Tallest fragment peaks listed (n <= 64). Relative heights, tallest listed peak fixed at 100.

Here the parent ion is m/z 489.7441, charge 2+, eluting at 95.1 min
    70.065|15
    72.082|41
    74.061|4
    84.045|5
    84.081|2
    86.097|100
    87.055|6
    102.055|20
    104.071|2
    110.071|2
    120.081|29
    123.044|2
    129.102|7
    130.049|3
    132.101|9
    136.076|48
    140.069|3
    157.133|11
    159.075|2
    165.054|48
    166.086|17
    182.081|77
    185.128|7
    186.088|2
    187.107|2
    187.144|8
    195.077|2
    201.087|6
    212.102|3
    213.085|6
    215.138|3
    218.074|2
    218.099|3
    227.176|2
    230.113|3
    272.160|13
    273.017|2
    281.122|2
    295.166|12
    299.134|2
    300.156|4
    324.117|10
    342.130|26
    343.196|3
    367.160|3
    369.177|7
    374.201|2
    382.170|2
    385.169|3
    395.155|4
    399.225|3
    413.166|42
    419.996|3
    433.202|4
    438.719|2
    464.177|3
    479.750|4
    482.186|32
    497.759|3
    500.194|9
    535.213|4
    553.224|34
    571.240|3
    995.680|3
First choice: (pyro)-QTEASALLY [near certain]
Mods: cyclisation to pyroglutamate on the N-terminus | Elemental formula: C44H67N9O16 | Monoisotopic mass: 977.4706 Da | Share of listed intensity explained: 65% | Backbone bonds with an ion: 7 of 8 | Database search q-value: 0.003 | Protein: Dedicator of cytokinesis protein 10 (DOCK10, Q96BY6)
Peak identities: Imm-T 74.06, a1 84.05, Imm-L/I 86.10, Imm-E 102.06, Imm-Y 136.08, int. AL-CO 157.13, int. AS 159.08, y1 182.08, int. AL 185.13, b2-H2O 195.08, int. EA 201.09, int. ASA-H2O 212.10, b2 213.09, int. LL 227.18, int. ASA 230.11, int. SAL 272.16, y2 295.17, b3-H2O 324.12, b3 342.13, int. ASAL 343.20, a4 385.17, b4-H2O 395.16, b4 413.17, b5-H2O 482.19, b5 500.19, b6-H2O 553.22, b6 571.24

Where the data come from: Species: Homo sapiens. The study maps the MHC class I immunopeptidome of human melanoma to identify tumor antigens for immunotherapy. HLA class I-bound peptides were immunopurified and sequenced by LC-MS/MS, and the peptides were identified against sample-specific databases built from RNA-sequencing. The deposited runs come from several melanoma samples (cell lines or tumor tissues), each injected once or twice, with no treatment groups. Sample preparation did not include digestion with a protease. The instrument used was orbitrap.